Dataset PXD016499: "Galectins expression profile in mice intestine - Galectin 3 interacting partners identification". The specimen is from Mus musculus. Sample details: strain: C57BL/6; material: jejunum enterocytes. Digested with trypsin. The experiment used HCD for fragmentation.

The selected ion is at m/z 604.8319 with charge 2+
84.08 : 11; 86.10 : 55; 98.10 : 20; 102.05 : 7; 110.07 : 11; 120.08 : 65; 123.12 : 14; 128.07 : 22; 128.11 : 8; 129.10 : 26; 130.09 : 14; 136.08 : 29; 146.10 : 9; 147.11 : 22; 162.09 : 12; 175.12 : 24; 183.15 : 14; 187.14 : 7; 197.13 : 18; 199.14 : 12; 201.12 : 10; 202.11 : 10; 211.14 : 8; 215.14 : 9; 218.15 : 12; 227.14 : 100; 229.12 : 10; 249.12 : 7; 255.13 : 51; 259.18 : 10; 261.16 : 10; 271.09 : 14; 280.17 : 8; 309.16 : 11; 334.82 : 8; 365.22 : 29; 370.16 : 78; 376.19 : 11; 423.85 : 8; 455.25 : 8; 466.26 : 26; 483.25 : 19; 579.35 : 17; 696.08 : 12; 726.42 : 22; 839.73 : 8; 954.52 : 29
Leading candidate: (+26)-VEDLFLTFAK
Estimated confidence: 0.90
Mods: an acetaldehyde adduct on the N-terminus; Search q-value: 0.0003; Source protein: Spectrin alpha chain, non-erythrocytic 1 (Sptan1, P16546); Taxon: Mus musculus
Annotated peaks: 147.11 [y1], 218.15 [y2], 365.22 [y3], 466.26 [y4], 579.35 [y5], 726.42 [y6], 954.52 [y8], 255.13 [b2], 370.16 [b3], 483.25 [b4], 129.10 [y1-H2O], 130.09 [y1-NH3], 201.12 [y2-NH3], 98.10 [a1], 227.14 [a2], 455.25 [a4], 229.12 [internal DL], 249.12 [internal TF], 261.16 [internal LF], 376.19 [internal DLF], 84.08 [Imm-K-NH3], 86.10 [Imm-L/I], 102.05 [Imm-E], 120.08 [Imm-F]